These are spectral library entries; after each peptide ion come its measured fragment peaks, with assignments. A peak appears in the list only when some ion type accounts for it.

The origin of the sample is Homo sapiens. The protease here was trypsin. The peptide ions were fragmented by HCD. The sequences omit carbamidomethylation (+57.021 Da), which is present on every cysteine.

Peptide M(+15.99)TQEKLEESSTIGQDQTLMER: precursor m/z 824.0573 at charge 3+
175.119/8 [y1]
186.087/4 [int GQ]
187.143/3 [int TI-CO]
215.139/2 [int TI]
240.097/2 [int QE-H2O]
244.093/1 [int QD]
249.090/4 [b2]
258.109/2 [int QE]
259.093/2 [int EE]
304.161/6 [y2]
377.150/1 [b3]
435.203/13 [y3]
501.739/2 [y8-H2O(2+)]
503.232/5 [b8(2+)]
506.190/4 [b4]
530.743/1 [y9-NH3(2+)]
537.741/6 [b9-H2O(2+)]
546.748/8 [b9(2+)]
548.287/8 [y4]
581.257/4 [b10-H2O(2+)]
595.792/4 [y10(2+)]
631.781/10 [b11-H2O(2+)]
634.285/3 [b5]
649.333/14 [y5]
688.327/2 [b12-H2O(2+)]
747.377/4 [b6]
760.362/4 [y6-NH3]
777.393/16 [y6]
874.410/1 [y7-H2O]
876.412/7 [b7]
892.420/27 [y7]
1003.455/4 [y8-NH3]
1005.458/9 [b8]
1020.478/17 [y8]
1059.484/2 [y9-H2O]
1060.480/12 [y9-NH3]
1074.469/2 [b9-H2O]
1077.499/100 [y9]
1092.494/6 [b9]
1161.510/4 [b10-H2O]
1179.520/3 [b10]
1190.583/16 [y10]
1262.559/12 [b11-H2O]
1280.569/6 [b11]
1291.631/5 [y11]
1375.646/2 [b12-H2O]
1378.653/2 [y12]
Conf.: almost certain, 99%

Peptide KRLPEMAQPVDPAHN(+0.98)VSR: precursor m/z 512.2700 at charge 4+
110.072/13 [imm(H)]
175.119/48 [y1]
306.159/19 [int PAH]
307.157/44 [y5(2+)]
312.156/57 [int PVD]
361.219/17 [y3]
364.854/19 [y10(3+)]
391.203/85 [y7(2+)]
413.736/16 [b7(2+)]
448.716/39 [y8(2+)]
469.254/12 [b8-NH3(2+)]
476.251/33 [y4]
477.765/18 [b8(2+)]
498.250/15 [y9(2+)]
546.778/87 [y10(2+)]
601.799/17 [y11-H2O(2+)]
602.299/33 [y11-NH3(2+)]
613.307/29 [y5]
624.386/20 [b5]
684.342/18 [y6]
755.430/16 [b6]
781.398/100 [y7]
798.468/13 [a7]
826.464/30 [b7]
954.526/19 [b8]
Conf.: almost certain, 99%

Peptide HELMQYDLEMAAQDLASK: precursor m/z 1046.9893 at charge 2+
101.071/12 [imm(Q)]
104.053/12 [imm(M)]
110.072/70 [imm(H)]
129.102/68 [y1-H2O]
130.086/11 [y1-NH3]
136.076/14 [imm(Y)]
147.113/19 [y1]
201.123/19 [int DL-CO]
229.118/12 [int DL]
234.144/34 [y2]
239.113/31 [a2]
249.098/23 [b2-H2O]
267.108/100 [b2]
305.182/26 [y3]
315.129/15 [int AQD]
362.182/57 [b3-H2O]
380.192/47 [b3]
386.166/13 [int AAQD]
418.265/24 [y4]
511.232/26 [b4]
533.292/19 [y5]
639.292/26 [b5]
661.350/15 [y6]
732.388/26 [y7]
802.352/17 [b6]
803.428/21 [y8]
917.378/27 [b7]
934.466/21 [y9]
1030.462/14 [b8]
1038.462/10 [p-NH3(2+)]
1063.503/14 [y10]
1159.505/31 [b9]
1176.590/12 [y11]
1290.545/12 [b10]
1291.610/14 [y12]
1361.583/16 [b11]
1454.677/16 [y13]
Conf.: almost certain, 99%